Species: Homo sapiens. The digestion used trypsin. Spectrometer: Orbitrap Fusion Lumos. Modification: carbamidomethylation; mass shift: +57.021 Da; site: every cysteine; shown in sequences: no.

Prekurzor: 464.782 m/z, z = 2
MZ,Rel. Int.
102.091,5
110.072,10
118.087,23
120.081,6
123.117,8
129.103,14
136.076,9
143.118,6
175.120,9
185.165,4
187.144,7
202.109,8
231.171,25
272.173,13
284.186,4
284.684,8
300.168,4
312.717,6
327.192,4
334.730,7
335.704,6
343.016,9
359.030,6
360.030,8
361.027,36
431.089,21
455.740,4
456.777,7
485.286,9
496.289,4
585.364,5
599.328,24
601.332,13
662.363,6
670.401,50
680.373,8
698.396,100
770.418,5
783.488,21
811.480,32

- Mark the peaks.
  118.087: y1 | 231.171: y2 | 485.286: b4 | 599.328: b6 | 300.168: b6 2+ | 698.396: b7 | 811.480: b8 | 670.401: a7 | 783.488: a8

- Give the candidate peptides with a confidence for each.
    SRLQGGVLV (probable)